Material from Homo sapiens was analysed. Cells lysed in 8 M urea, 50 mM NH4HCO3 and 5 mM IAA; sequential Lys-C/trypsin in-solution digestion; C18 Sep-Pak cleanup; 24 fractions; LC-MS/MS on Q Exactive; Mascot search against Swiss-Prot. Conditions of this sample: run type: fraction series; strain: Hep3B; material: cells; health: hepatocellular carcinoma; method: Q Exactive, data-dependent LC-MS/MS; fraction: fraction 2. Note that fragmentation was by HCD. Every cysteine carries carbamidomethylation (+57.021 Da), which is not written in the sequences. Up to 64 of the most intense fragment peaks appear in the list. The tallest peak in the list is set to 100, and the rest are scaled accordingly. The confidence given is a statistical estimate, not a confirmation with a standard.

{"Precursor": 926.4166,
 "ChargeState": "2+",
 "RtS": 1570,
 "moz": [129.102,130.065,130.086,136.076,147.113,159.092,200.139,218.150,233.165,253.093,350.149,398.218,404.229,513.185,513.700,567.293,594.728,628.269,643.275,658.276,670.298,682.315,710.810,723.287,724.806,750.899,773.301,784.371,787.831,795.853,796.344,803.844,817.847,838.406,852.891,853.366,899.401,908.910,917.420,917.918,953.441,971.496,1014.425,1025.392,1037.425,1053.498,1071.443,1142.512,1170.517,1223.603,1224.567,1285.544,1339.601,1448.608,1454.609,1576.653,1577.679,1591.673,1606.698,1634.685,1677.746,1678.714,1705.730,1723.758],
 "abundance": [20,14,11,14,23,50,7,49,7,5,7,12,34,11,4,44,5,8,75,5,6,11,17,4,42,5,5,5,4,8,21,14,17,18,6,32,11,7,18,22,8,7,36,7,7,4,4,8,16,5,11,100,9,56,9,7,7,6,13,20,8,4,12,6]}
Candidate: FLHDDRDDGVDYWAK (0.99)
Monoisotopic mass: 1850.8224 Da | Mass error: -2.0 ppm | Cleavages seen: 14 of 14 | From protein: Bcl-2-associated transcription factor 1 (BCLAF1, Q9NYF8) | Position in protein: 847-861 | Taxon: Homo sapiens | Observed mass: 1850.819 Da | Residues whose order the peaks leave open: none
Peak labels:
129.102  y1-H2O
130.086  y1-NH3
136.076  imm Y
147.113  y1
159.092  imm W
200.139  y2-H2O
218.150  y2
233.165  a2
253.093  int HD
350.149  int YW
398.218  b3
404.229  y3
567.293  y4
628.269  b5
643.275  b11^2
670.298  y11^2
682.315  y5
724.806  b12^2
784.371  b6
787.831  y13-NH3^2
796.344  y13^2
817.847  b13^2
838.406  y7
852.891  y14^2
853.366  b14^2
899.401  b7
917.420  precursor-H2O^2
917.918  precursor-H2O^2 iso1
953.441  y8
1014.425  b8
1071.443  b9
1170.517  b10
1224.567  y10
1285.544  b11
1339.601  y11
1448.608  b12
1454.609  y12
1591.673  y13
1606.698  a13
1634.685  b13
1705.730  b14